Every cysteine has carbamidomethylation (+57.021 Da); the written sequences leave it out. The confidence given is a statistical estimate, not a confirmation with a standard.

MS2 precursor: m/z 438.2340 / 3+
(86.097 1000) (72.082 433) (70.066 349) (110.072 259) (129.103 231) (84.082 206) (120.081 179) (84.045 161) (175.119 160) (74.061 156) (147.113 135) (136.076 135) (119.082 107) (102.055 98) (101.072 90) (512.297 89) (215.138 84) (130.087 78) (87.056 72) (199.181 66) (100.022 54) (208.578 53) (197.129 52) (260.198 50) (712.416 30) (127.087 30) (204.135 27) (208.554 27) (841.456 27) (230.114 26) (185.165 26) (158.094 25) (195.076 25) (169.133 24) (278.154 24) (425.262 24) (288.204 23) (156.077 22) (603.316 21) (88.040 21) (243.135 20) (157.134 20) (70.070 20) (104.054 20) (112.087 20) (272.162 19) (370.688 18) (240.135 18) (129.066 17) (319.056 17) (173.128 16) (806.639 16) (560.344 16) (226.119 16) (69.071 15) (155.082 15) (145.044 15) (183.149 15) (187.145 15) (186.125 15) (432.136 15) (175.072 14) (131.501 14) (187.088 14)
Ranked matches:
- TQLEESISHIR - 0.99
Mods: none; Molecular formula: C55H93N17O20; Cleavages seen: 7 of 10; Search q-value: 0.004; Species: Felis catus
Peak labels: 74.06 = a1, 84.05 = imm E-18, 86.10 = imm L/I, 101.07 = imm Q, 102.06 = imm E, 110.07 = imm H, 112.09 = imm R-17, 158.09 = y1-17, 175.12 = y1, 230.11 = b2, 288.20 = y2, 425.26 = y3, 512.30 = y4, 712.42 = y6, 841.46 = y7

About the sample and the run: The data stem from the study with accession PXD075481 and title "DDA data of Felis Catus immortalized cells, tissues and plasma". The sample was prepared from Felis catus. Experimental condition: material: brain tissue; health: healthy. Digestion protease: trypsin. Acquired on Q Exactive HF with HCD.